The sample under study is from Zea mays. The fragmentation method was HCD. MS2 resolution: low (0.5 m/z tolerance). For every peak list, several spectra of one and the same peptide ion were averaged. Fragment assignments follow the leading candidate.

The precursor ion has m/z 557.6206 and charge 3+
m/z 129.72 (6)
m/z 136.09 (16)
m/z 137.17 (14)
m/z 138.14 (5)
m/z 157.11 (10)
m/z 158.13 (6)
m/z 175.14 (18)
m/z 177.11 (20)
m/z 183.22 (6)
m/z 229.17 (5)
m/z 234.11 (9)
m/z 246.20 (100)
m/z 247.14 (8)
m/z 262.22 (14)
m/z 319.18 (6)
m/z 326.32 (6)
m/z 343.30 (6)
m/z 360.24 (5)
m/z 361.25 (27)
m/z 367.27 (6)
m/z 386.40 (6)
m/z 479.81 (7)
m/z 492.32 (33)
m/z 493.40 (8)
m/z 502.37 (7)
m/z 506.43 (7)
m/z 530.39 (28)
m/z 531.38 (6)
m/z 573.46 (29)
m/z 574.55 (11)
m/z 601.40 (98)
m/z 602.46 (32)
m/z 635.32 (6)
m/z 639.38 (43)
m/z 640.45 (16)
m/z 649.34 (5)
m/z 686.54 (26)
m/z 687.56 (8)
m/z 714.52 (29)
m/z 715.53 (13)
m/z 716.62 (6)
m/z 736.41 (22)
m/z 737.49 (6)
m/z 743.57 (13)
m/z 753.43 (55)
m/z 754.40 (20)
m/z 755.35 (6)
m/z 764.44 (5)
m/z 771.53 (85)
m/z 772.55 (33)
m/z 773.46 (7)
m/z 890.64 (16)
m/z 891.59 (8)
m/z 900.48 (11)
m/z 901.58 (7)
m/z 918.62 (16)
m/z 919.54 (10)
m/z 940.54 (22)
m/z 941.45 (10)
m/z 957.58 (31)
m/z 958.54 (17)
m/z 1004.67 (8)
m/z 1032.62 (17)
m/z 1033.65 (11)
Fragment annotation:
175.14  y1
246.20  y2
361.25  y3
492.32  y4
639.38  y5
753.43  y6
900.48  y7
957.58  y8
367.27  b3
530.39  b4
601.40  b5
714.52  b6
771.53  b7
386.40  b7 2+
918.62  b8
1032.62  b9
157.11  y1-H2O
229.17  y2-NH3
343.30  y3-H2O
736.41  y6-NH3
502.37  a4
573.46  a5
686.54  a6
136.09  immonium Y
493.40  y4 13C
531.38  b4 13C
602.46  b5 13C
640.45  y5 13C
715.53  b6 13C
737.49  y6-NH3 13C
754.40  y6 13C
772.55  b7 13C
919.54  b8 13C
958.54  y8 13C
1033.65  b9 13C
Interpretation: RPLYAIGFNFMDAR [very strong]
Cleavages seen: 11 of 13; Taxon: Zea mays; Residues whose order the peaks leave open: R1-L3